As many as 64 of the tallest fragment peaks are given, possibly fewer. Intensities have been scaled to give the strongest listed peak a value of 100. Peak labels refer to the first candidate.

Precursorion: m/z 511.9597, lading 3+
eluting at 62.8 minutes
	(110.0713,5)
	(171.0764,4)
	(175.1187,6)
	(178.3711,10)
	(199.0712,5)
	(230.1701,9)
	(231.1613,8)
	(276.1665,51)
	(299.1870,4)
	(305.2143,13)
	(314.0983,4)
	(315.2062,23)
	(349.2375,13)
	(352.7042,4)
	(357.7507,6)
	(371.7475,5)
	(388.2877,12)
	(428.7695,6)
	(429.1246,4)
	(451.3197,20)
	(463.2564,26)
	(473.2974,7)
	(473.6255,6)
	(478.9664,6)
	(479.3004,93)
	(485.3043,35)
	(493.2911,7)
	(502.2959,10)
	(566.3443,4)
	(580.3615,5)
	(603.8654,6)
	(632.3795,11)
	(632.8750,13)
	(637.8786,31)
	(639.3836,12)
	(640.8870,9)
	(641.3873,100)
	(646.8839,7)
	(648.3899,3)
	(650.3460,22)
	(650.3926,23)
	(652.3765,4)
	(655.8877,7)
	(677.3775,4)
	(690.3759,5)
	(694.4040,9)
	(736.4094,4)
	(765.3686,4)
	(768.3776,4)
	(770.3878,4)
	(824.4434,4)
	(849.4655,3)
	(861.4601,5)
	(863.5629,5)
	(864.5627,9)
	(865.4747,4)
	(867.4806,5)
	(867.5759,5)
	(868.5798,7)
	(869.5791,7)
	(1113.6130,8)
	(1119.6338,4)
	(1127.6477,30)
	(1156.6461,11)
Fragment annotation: 451.3197 is y1+ +K[TMTpro], 580.3615 is y2+ +E, 694.4040 is y3+ +N, 231.1613 is b1++ +[TMTpro]-R, 677.3775 is y3-NH3+, 315.2062 is b3-H3PO4++, 371.7475 is b4-H3PO4++, 428.7695 is b5-H3PO4++, 493.2911 is b6-H3PO4++, 479.3004 is precursor-H3PO4+++, 305.2143 is intact tag
ID: [TMTpro]-RVS[Phospho]INEK[TMTpro]
Probability: 85%
Calculated monoisotopic mass: 1532.8573 Da | Error: -0.0 ppm | Matched intensity: 24% | Organism: Mus musculus | Precursor neutral mass: 1532.857 Da | Peptide ends: one end was not made by the enzyme | Residues whose order the peaks leave open: V2-I4

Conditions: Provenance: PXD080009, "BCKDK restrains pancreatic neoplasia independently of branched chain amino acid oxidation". The analysed material came from Mus musculus. Pancreas ground under liquid nitrogen, lysed with SDC, S-trap tryptic digestion, TMTpro 16-plex labelling, Fe-NTA phosphopeptide enrichment, nanoLC Orbitrap Fusion Lumos with FAIMS, DDA hrMS2. The sample: material: pancreas tissue; extract: phosphopeptide enrichment (Fe-NTA). Proteins were proteolysed with trypsin. Precursors were fragmented using HCD; instrument: Orbitrap Fusion Lumos.